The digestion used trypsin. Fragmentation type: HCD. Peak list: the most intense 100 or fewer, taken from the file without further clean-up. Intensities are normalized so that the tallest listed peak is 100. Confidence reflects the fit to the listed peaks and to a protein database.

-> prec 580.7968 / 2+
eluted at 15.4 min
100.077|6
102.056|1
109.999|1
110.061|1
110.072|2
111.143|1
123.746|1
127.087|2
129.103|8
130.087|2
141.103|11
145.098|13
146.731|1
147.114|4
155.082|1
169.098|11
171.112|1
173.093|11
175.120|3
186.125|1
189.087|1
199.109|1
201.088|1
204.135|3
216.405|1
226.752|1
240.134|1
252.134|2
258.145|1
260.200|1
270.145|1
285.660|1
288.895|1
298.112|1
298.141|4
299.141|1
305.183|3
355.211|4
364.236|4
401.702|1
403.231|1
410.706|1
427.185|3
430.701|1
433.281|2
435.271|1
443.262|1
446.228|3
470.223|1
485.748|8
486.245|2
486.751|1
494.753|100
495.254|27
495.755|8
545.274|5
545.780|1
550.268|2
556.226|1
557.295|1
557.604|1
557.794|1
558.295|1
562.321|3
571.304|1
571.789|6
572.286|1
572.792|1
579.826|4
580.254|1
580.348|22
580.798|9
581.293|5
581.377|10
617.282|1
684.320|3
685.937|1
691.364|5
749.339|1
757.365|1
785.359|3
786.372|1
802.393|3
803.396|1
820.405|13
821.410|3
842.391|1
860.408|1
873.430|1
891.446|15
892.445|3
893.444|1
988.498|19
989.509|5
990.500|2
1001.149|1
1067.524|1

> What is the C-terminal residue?
Lysine, symbol K.

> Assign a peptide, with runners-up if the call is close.
ATPAEEEKTGK
Assignment confidence: firm

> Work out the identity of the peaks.
494.753: y9++, 495.254: y9++ iso1, 988.498: y9, 891.446: y8, 145.098: a2, 820.405: y7, 141.103: internal PA-CO, 169.098: internal PA, 173.093: b2, 580.798: parent++, 129.103: y1-H2O, 485.748: y9-H2O++, 495.755: y9++ iso2, 571.789: parent-H2O++, 989.509: y9 iso1, 545.274: y10++, 691.364: y6, 298.141: internal PAE, 147.114: y1, 562.321: y5, 446.228: y8++, 892.445: y8 iso1, 802.393: y7-H2O, 305.183: y3, 821.410: y7 iso1, 204.135: y2, 427.185: internal PAEE, 684.320: internal PAEEEK, 252.134: b3-H2O, 433.281: y4, 130.087: y1-NH3, 556.226: internal PAEEE, 572.286: parent-H2O++ iso1, 545.780: y10++ iso1, 240.134: internal EK-H2O, 155.082: b2-H2O, 893.444: y8 iso2, 873.430: y8-H2O, 572.792: parent-H2O++ iso2, 803.396: y7-H2O iso1, 410.706: y7++, 186.125: y2-H2O, 201.088: internal AE, 270.145: b3, 258.145: internal EK, 401.702: y7-H2O++, 102.056: imm(E), 199.109: internal TP, 299.141: internal PAE iso1, 171.112: internal TP-CO, 470.223: b5

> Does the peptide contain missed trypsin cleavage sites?
1; cleavage was missed after K8.

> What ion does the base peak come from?
The peak at m/z 494.753 is assigned to y9++, which represents the last 9 residues (PAEEEKTGK), charge 2+.